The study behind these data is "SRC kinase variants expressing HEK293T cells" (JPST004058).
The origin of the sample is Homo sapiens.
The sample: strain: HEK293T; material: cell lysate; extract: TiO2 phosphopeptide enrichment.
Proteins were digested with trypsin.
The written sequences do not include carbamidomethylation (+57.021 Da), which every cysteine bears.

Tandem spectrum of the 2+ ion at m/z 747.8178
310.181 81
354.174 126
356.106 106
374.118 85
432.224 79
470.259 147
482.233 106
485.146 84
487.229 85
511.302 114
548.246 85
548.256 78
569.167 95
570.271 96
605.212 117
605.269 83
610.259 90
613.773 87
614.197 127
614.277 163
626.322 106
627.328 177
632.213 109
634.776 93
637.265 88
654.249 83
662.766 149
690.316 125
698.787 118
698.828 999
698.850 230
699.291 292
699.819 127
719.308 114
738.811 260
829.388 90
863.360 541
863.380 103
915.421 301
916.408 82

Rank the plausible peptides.
1. GLNS[Phospho]QSSDDHLNK | 0.95

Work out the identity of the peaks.
m/z 354.174: b4-98
m/z 482.233: b5-98
m/z 511.302: y4
m/z 613.773: y11-98^2+
m/z 626.322: y5
m/z 654.249: y11-17^2+
m/z 662.766: y11^2+
m/z 698.828: p-98^2+
m/z 719.308: y12^2+
m/z 738.811: p-18^2+
m/z 915.421: y8

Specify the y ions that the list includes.
y4, y5, y8, y11 and y12.

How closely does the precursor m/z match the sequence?
Expected m/z 747.8147; deviation +4.2 ppm.

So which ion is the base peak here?
m/z 698.828 is assigned as p-98^2+, that is, the whole peptide after loss of phosphoric acid.

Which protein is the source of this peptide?
Nuclear envelope pore membrane protein POM 121 (POM121, Q96HA1), residues 375 to 387; it is shared, with other genes numbering 1.